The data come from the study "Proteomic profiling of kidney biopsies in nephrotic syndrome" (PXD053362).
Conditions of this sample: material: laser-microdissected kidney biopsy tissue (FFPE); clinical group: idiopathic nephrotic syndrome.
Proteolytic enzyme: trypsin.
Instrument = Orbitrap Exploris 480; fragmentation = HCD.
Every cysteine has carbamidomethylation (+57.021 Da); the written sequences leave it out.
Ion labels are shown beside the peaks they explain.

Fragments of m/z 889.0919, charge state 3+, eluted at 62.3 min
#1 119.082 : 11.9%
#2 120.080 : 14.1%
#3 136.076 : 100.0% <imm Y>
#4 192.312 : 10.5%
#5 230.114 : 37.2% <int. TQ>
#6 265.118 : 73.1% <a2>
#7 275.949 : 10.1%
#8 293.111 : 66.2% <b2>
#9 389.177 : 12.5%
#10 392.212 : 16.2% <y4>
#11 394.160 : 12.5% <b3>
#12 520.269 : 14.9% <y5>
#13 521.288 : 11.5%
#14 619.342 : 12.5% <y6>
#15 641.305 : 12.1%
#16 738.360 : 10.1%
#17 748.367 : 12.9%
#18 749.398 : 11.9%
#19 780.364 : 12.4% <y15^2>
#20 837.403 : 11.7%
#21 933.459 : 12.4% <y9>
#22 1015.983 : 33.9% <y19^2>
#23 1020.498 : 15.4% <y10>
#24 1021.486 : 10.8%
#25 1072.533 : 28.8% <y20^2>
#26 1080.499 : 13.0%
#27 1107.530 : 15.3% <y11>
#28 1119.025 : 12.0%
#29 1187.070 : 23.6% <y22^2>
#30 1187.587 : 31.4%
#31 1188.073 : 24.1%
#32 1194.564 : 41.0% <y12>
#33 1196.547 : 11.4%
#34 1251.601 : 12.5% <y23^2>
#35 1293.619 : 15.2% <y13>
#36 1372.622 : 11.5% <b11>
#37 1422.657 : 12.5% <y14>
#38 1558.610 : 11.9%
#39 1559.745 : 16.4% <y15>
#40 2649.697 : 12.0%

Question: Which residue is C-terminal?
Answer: Residue: lysine (K).

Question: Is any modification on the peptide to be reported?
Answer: Nope.

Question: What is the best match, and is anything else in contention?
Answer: YETQITQIEHEVSSSGQEVQSSAK
Est. probability: 99%